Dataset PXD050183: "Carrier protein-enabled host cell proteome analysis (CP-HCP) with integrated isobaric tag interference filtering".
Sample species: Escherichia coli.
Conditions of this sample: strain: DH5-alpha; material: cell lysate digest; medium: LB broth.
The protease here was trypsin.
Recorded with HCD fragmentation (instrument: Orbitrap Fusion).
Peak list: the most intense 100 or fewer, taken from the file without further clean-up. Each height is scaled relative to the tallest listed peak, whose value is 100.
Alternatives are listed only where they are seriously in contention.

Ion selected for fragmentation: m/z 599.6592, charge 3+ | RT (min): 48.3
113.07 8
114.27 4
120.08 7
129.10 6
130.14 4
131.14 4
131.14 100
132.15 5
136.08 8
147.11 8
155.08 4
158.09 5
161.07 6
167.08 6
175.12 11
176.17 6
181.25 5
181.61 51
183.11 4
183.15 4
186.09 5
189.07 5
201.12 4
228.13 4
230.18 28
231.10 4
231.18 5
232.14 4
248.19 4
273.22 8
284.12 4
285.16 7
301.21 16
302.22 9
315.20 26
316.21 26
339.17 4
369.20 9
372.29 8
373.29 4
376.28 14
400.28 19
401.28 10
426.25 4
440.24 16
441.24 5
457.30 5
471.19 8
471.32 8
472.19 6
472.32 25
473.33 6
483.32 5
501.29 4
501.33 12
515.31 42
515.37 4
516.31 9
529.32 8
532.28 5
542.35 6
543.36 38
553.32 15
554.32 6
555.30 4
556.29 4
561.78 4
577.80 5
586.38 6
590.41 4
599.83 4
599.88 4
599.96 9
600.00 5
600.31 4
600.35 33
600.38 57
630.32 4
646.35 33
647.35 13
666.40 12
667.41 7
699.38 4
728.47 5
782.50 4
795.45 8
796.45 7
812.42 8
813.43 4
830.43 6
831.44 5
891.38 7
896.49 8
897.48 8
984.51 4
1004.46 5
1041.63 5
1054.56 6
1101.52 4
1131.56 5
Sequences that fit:
#1 [TMT6plex]-GIDMPSATELIAHGR	almost certain, 99%
Mods: a TMT 6/10/11-plex tag on the N-terminus
Formula: C74[13C]4H130N21[15N]O24S
Calculated mass: 1795.9454 Da
From protein: Amidophosphoribosyltransferase (purF, P0AG16)
Protein's organism: Escherichia coli
Observed mass: 1795.956 Da
Specificity: one end was not made by the enzyme
Residues whose order the peaks leave open: G1-I2
Ions assigned:
175.12	y1
232.14	y2
369.20	y3
440.24	y4
553.32	y5
666.40	y6
795.45	y7
896.49	y8
1054.56	y10
400.28	b2
515.31	b3
646.35	b4
830.43	b6
1131.56	b9
158.09	y1-17
812.42	b6-18
984.51	b8-18
372.29	a2
130.14	tag reporter
131.14	tag reporter
131.14	tag reporter
132.15	tag reporter+i
373.29	a2+i
401.28	b2+i
441.24	y4+i
516.31	b3+i
554.32	y5+i
647.35	b4+i
667.41	y6+i
796.45	y7+i
813.43	b6-18+i
831.44	b6+i
897.48	y8+i